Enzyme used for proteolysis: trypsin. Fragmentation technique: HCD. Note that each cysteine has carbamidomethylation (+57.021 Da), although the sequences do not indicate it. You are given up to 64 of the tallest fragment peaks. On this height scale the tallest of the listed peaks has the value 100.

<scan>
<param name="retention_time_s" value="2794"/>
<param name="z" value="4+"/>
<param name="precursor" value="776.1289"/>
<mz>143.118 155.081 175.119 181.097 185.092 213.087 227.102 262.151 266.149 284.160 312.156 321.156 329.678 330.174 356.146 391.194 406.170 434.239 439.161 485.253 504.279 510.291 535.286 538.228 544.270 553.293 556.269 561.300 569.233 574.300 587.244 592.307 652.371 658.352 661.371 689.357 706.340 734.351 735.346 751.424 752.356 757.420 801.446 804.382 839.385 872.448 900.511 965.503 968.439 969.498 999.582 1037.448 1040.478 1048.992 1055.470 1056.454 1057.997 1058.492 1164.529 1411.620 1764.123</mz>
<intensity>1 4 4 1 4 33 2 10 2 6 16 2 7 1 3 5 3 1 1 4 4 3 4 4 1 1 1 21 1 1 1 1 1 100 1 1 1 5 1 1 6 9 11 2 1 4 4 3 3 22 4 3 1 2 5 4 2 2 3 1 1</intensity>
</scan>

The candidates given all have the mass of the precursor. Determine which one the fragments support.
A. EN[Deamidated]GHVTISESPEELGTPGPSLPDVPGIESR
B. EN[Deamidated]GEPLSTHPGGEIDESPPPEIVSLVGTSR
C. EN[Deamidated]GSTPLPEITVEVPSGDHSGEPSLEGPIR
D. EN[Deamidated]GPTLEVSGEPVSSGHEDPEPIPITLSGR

A, namely EN[Deamidated]GHVTISESPEELGTPGPSLPDVPGIESR. Number of matched b and y ions: 17 for A, 2 for B, 1 for C and 1 for D.

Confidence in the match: 99%
Peak identities: 155.081 is PG internal; 175.119 is y1; 185.092 is SP internal; 213.087 is PD internal; 227.102 is PE internal; 262.151 is y2; 312.156 is PDV internal; 329.678 is y6 2+; 356.146 is PEE internal; 391.194 is y3; 439.161 is b4; 485.253 is y9 2+; 504.279 is y4; 538.228 is b5; 544.270 is y5-NH3; 561.300 is y5; 658.352 is y6; 734.351 is b7-H2O; 752.356 is b7; 757.420 is y7; 839.385 is b8; 872.448 is y8; 968.439 is b9; 969.498 is y9; 1037.448 is b10-H2O; 1055.470 is b10; 1057.997 is b21-H2O 2+; 1058.492 is b21-NH3 2+; 1164.529 is b23-NH3 2+